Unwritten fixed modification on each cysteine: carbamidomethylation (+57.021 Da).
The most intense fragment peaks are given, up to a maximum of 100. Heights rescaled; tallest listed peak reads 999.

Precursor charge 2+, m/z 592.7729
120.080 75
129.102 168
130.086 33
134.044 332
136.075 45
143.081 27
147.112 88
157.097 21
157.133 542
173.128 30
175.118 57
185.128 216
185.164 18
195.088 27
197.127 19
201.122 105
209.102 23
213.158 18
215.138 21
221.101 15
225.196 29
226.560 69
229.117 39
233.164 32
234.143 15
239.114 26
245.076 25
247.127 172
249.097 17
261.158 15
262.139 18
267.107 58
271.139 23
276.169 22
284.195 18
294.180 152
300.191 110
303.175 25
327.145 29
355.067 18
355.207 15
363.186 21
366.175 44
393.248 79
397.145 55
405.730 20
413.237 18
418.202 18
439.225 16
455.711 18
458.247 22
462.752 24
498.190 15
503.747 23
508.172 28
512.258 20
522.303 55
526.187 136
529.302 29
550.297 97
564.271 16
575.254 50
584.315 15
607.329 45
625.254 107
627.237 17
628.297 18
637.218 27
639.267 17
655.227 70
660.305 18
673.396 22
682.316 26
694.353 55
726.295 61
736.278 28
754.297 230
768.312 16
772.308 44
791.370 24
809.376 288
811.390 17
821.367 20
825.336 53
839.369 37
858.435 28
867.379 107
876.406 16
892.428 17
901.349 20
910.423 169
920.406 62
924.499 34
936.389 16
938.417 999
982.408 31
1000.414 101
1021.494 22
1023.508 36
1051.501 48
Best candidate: AIVEHGSDELD
Certainty: confident, 99%
Mods: none
Calculated monoisotopic mass: 1183.5357 Da
Precursor mass error: -3.8 ppm
Share of listed intensity explained: 59%
Protein: Chemotaxis protein CheA (Ferpe_0477, H9UAS3)
Observed mass: 1183.531 Da
Peptide ends: one end was not made by the enzyme
Order taken from the database: A1-I2, G6-S7
Explained peaks:
134.044  y1
157.133  a2
185.128  b2
185.164  internal IV-CO
195.088  internal HG
213.158  internal IV
229.117  y2-H2O
239.114  internal EH-CO
245.076  internal DE
247.127  y2
249.097  internal EH-H2O
267.107  internal EH
284.195  b3
366.175  internal VEH
397.145  internal HGSD
413.237  b4
522.303  a5
550.297  b5
694.353  b7
754.297  y7-H2O
772.308  y7
791.370  b8-H2O
809.376  b8
901.349  y8
910.423  a9
920.406  b9-H2O
938.417  b9
982.408  y9-H2O
1000.414  y9
1023.508  a10
1051.501  b10

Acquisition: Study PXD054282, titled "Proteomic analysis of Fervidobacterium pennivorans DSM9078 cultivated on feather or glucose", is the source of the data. Organism: Fervidobacterium pennivorans DSM 9078. Experimental condition: strain: DSM 9078; genome: CP003260. Proteolysis was carried out with trypsin. Recorded on Orbitrap Exploris 480.